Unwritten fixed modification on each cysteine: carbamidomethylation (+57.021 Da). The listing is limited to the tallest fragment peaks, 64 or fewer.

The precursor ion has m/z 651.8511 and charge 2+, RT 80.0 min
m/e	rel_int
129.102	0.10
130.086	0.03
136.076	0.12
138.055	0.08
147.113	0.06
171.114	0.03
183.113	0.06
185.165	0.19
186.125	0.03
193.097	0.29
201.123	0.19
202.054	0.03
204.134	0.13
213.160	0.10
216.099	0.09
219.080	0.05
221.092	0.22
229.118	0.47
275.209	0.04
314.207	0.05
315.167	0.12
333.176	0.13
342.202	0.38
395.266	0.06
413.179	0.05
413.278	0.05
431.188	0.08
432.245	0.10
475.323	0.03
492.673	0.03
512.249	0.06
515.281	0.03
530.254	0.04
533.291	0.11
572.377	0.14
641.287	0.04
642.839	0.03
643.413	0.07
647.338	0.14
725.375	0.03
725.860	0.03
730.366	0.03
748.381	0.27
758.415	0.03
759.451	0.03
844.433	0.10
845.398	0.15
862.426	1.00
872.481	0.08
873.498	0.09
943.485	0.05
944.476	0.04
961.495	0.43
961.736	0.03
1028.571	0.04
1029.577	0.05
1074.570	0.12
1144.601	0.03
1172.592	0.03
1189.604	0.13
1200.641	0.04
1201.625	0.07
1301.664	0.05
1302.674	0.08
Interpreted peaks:
* 147.113 = y(1)
* 204.134 = y(2)
* 333.176 = y(3)
* 432.245 = y(4)
* 533.291 = y(5)
* 647.338 = y(6)
* 748.381 = y(7)
* 862.426 = y(8)
* 961.495 = y(9)
* 1074.570 = y(10)
* 1189.604 = y(11)
* 229.118 = b(2)
* 342.202 = b(3)
* 129.102 = y(1)-H2O
* 130.086 = y(1)-NH3
* 186.125 = y(2)-H2O
* 315.167 = y(3)-H2O
* 515.281 = y(5)-H2O
* 730.366 = y(7)-H2O
* 845.398 = y(8)-NH3
* 943.485 = y(9)-H2O
* 944.476 = y(9)-NH3
* 201.123 = a(2)
* 314.207 = a(3)
* 642.839 = p-H2O^2
* 185.165 = LV-CO internal
* 213.160 = LV internal
* 216.099 = NT internal
* 431.188 = NTNT internal
Possible identities:
1. LDLVNTNTVEGK 0.99
Formula: C55H95N15O21
Precursor mass error: +3.8 ppm
Intensity explained: 68%
Backbone bonds with an ion: 11 of 11
Organism: Saccharomyces cerevisiae
Neutral mass: 1301.688 Da
Order taken from the database: none

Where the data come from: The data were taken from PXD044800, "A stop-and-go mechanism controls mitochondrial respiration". The specimen is from Saccharomyces cerevisiae. Recorded for this sample: material: mitochondria. Digested with trypsin. Mass spectrometer used: Orbitrap Exploris 480.